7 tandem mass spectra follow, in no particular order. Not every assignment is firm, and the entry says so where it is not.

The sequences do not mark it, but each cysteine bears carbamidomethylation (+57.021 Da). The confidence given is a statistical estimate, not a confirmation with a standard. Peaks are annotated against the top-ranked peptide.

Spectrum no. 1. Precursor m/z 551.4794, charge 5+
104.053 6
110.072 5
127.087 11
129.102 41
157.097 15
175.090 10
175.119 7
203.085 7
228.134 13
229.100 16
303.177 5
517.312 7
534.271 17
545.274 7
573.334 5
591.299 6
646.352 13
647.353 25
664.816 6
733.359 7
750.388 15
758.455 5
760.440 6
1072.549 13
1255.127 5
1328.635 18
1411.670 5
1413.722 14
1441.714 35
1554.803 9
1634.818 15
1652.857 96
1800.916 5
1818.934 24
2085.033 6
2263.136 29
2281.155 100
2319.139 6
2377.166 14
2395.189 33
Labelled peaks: 2281.155: y21 | 129.102: a2 | 2395.189: y22 | 2263.136: y21-18 | 1818.934: y17 | 750.388: y14-18(2+) | 157.097: b2 | 228.134: b3 | 175.090: AM-28 internal | 203.085: AM internal | 175.119: y1 | 2085.033: y19 | 104.053: M immonium | 573.334: y5 | 758.455: y7 | 110.072: H immonium | 1800.916: y17-18
Best hit: GVAMNPVEHPFGGGNH[+15.9949]QHIGKPSTIR
Est. probability: 0.10
Competing matches: GVAMNPVEHPFGGGNHQH[+15.9949]IGKPSTIR 0.10; GVAM[+15.9949]NPVEHPFGGGNHQHIGKPSTIR 0.10
These differ only in where the modification sits.
Precursor neutral mass: 2752.361 Da

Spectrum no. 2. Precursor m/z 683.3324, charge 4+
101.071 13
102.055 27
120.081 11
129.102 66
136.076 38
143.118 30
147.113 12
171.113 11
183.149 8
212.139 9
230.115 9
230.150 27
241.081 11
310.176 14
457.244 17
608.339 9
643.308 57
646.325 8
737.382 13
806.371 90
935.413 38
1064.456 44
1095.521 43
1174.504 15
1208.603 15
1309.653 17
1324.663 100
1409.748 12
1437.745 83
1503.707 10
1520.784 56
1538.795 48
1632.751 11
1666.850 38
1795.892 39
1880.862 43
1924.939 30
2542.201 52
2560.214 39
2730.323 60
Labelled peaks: no assignments
Best hit: no confident match
Precursor neutral mass: 2729.300 Da

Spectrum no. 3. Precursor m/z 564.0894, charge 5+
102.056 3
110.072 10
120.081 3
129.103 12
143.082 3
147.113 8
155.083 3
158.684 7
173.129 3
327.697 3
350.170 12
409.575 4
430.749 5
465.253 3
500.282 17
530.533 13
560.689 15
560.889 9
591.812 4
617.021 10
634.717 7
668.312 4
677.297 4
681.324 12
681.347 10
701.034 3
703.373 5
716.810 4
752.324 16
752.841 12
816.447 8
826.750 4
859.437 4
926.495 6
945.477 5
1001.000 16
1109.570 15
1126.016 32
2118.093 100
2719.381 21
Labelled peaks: 2118.093: y19 | 2719.381: y25 | 1001.000: b19(2+) | 560.689: precursor-17(5+) | 350.170: b7(2+) | 681.324: b7-18 | 129.103: y1-18 | 110.072: H immonium | 560.889: precursor-17(5+) isotope | 816.447: y7 | 147.113: y1 | 926.495: y8-18 | 703.373: y6 | 591.812: y10(2+) | 859.437: b17-18(2+) | 102.056: E immonium | 155.083: b2
Best hit: PGGKEETPGQRPAVTETHQLAELNEK
Est. probability: 0.90
Competing matches: nothing close
PTMs: none; Formula: C119H194N36O43; Precursor error: +0.2 ppm; Matched intensity: 57%; Bond coverage: 7 of 25; Precursor neutral mass: 2815.411 Da; Order not shown by the fragments: G3-T7, P8-E16, T17-Q19, A21-E25

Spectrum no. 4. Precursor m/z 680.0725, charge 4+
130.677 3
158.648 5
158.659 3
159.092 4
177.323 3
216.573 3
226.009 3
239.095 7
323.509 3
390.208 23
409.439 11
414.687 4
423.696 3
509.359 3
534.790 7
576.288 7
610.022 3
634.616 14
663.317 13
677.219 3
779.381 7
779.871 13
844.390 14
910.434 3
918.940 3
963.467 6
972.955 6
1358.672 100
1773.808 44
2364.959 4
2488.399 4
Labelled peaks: 390.208: y4 | 844.390: b7 | 663.317: y6 | 779.871: y15(2+) | 576.288: y5 | 972.955: y19(2+) | 963.467: b18(2+) | 159.092: W immonium | 918.940: b17-18(2+) | 423.696: y8-17(2+)
Best hit: NNRQPYAVSELAGHQ[+0.9840]TSAESWGTGR
Est. probability: 0.70
Competing matches: nothing close
Precursor neutral mass: 2716.261 Da

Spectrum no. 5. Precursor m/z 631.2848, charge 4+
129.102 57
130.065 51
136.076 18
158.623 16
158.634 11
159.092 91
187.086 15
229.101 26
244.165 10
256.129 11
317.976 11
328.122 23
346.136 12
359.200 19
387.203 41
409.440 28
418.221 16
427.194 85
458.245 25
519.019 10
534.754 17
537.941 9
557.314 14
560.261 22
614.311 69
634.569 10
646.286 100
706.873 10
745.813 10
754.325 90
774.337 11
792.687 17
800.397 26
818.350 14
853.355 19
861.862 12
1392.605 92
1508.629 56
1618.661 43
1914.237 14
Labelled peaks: 646.286: y12(2+) | 1392.605: y13 | 159.092: W immonium | 754.325: y14(2+) | 614.311: b6 | 1618.661: y15-17 | 800.397: b7 | 560.261: y10(2+) | 853.355: y16-17(2+) | 418.221: y3 | 818.350: y15(2+) | 861.862: y16(2+) | 256.129: PSA internal | 745.813: y14-17(2+)
Best hit: KTEPSAWSQDTGDANTN[+0.9840]GKDWGR
Est. probability: 0.65
Competing matches: KTEPSAWSQDTGDAN[+0.9840]TNGKDWGR 0.20
These differ only in where the modification sits.
Precursor neutral mass: 2521.110 Da

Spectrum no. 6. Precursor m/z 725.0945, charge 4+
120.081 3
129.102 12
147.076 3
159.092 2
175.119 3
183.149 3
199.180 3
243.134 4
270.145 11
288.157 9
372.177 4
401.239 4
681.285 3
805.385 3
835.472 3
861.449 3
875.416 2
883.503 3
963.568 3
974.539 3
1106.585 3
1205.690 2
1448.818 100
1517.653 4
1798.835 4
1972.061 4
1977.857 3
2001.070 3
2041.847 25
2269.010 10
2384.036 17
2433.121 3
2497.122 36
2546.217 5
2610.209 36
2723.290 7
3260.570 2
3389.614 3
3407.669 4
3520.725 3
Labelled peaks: 2610.209: y21 | 2497.122: y20 | 2041.847: y16 | 2384.036: y19 | 270.145: b3-18 | 2269.010: y18 | 288.157: b3 | 2546.217: y21-64 | 401.239: b4 | 372.177: LEE internal | 243.134: LE internal | 1977.857: y16-64 | 805.385: y6 | 147.076: a2 | 2433.121: y20-64 | 681.285: y16(3+) | 175.119: y1 | 159.092: W immonium
Best hit: SSILLDVKPW[+31.9898]DDETDM[+15.9949]AKLEECVR
Est. probability: 0.35
Competing matches: nothing close
Precursor neutral mass: 2896.349 Da

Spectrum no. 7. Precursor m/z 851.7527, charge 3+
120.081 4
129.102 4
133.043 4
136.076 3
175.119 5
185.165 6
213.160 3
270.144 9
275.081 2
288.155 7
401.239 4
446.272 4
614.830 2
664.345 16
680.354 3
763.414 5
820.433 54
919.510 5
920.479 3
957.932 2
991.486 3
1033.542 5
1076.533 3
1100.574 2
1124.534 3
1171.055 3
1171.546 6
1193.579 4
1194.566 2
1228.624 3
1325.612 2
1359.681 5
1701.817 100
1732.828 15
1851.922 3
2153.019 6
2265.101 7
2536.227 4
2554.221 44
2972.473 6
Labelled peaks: 820.433: y8 | 664.345: y6 | 270.144: b3-18 | 288.155: b3 | 2153.019: y19 | 763.414: y7 | 919.510: y9 | 175.119: y1 | 1359.681: b12 | 133.043: C(cam) immonium | 401.239: b4 | 446.272: y4 | 680.354: b12(2+) | 1325.612: y12 | 1194.566: y11 | 614.830: b11(2+)
Best hit: SSIINSLKQEQMCN[+0.9840]VGVSMGLTR
Est. probability: 0.75
Competing matches: SSIINSLKQEQMCNVGVSMGLTR with an M+1 precursor 0.20
Deamidation and a 13C precursor both add about 1 Da.
Precursor neutral mass: 2552.236 Da

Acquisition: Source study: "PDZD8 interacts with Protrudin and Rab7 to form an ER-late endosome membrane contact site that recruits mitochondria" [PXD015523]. Sample from Homo sapiens. The study identifies interaction partners of the ER protein PDZD8 and of Protrudin (ZFYVE27) to characterise an ER–late endosome membrane contact site. Endogenous proteins were immunoprecipitated from crosslinked HCT116 cells with anti-PDZD8 or anti-Protrudin antibodies, or without antibody as control, in three biological replicates each, and analysed by label-free mass spectrometry. Digestion of the proteins employed trypsin. Measurements were performed with Q Exactive Plus as the instrument. Where isotope peaks gave a fragment's charge, it was converted to its singly charged m/z.